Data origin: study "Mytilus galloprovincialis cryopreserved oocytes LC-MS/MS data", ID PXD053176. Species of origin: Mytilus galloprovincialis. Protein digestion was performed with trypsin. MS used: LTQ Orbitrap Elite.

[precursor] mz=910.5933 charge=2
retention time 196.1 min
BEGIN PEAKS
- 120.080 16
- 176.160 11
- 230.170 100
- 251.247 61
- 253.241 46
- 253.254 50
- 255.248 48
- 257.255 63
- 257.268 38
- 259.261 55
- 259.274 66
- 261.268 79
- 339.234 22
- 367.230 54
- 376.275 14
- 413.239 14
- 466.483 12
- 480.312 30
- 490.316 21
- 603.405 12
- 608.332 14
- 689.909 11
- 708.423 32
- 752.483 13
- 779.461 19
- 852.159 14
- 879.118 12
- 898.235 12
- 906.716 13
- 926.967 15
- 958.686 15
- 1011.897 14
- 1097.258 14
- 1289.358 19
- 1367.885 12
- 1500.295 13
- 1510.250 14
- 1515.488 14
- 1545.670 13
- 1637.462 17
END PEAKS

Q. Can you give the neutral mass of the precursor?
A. 1819.172 Da, obtained as 2 × (m/z − 1.00728).

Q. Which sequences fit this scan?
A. (+229.16)-HLLDALVLLINK(+229.16)
Estimated confidence: 0.99

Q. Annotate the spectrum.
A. 230.170 = cleaved tag; 339.234 = a(1); 367.230 = b(1); 376.275 = y(1); 480.312 = b(2); 490.316 = y(2); 603.405 = y(3); 708.423 = b(4); 779.461 = b(5)

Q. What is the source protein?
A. Cofilin (MGAL_10B014486, A0A8B6CVU1), residues 28 to 39.

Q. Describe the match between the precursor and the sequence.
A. +1.1 ppm, based on a calculated m/z of 910.5923.